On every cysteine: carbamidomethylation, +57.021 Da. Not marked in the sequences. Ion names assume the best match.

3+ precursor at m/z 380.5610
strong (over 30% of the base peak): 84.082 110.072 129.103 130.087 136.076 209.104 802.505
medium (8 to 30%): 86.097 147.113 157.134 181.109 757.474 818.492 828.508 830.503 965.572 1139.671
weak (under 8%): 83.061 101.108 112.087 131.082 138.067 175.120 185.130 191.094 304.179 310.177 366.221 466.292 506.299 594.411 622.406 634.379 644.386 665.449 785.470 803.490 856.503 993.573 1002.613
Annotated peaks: immonium H 110.072 | immonium K-NH3 84.082 | immonium Y 136.076 | b2 209.104 | y1-H2O 129.103 | y1-NH3 130.087 | a8 802.505 | b8 830.503 | immonium L/I 86.097 | y1 147.113 | precursor 1139.671 | a2 181.109 | int. AL-CO 157.134 | y7 818.492 | a9 965.572 | y2 310.177 | b6 634.379 | b9 993.573 | y9 1002.613 | y8++ 466.292 | b2-H2O 191.094 | b3-H2O 304.179 | b7++ 366.221 | y4 506.299 | immonium R-NH3 112.087 | immonium K 101.108 | int. AL 185.130
Potential peptides:
- HALGVRPVYK (99%)
Molecular formula: C53H86N16O12
Theoretical neutral mass: 1138.6611 Da
Mass error: +0.1 ppm
Intensity explained: 88%
From protein: Carbamoyl phosphate synthase large chain (carB, A0ABY3ZFN0)
Protein positions: 518-527
Protein's organism: Streptomyces rimosus
Precursor neutral mass: 1138.661 Da
Residues whose order the peaks leave open: G4-R6

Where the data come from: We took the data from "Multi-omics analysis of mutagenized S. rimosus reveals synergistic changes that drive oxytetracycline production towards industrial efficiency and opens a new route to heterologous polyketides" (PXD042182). The sample is from Streptomyces rimosus subsp. rimosus. The sample: material: cells. Protein digestion was performed with trypsin. The instrument used was Q Exactive HF. These are deconvoluted peaks, so an ion of higher charge, the precursor included, can appear at its 1+ m/z.